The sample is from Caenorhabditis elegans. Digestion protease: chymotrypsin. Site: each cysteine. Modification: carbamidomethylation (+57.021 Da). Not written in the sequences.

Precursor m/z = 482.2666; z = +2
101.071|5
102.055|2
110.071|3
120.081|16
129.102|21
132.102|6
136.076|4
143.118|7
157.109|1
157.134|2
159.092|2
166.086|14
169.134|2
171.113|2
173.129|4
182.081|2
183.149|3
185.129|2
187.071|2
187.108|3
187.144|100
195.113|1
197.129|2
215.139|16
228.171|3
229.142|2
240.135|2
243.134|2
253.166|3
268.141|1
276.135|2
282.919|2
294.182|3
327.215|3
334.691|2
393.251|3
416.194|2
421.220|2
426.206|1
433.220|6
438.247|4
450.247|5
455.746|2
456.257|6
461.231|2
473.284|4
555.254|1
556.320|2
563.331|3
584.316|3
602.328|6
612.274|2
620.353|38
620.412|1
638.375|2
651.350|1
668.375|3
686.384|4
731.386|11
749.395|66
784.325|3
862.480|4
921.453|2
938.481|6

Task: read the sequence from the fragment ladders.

Neutral mass 962.519 Da (precursor m/z 482.2666, 2+).

y ladder (C-terminus first), start = water + proton (19.018):
y1 166.086: +147.068 = F
y3 450.247: +284.161 = maybe Q + R; order not shown
y4 563.331: +113.084 = L/I
y5 620.353: +57.022 = G
y6 749.395: +129.042 = E
y7 862.480: +113.085 = L/I
From the final y ion to the full peptide (MH+): 101.05 = T

These steps get as far as TLEGL[284.161]F, leaving the gaps open. Mass does not tell L from I, so L stands for either.

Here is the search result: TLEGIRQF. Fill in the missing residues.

RQ weighs 284.160, for the gap of 284.161.
The whole peptide comes to 962.519 Da, against 962.519 measured.

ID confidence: confident
What each peak is: 101.07: imm Q, 102.06: imm E, 120.08: imm F, 143.12: internal-GI-CO, 166.09: y1, 171.11: internal-GI, 187.07: internal-EG, 187.14: a2, 197.13: b2-H2O, 215.14: b2, 243.13: internal-LE, 276.14: y2-H2O, 327.22: internal-GIR, 433.22: y3-NH3, 450.25: y3, 456.26: internal-EGIR, 563.33: y4, 620.35: y5, 731.39: y6-H2O, 749.40: y6, 862.48: y7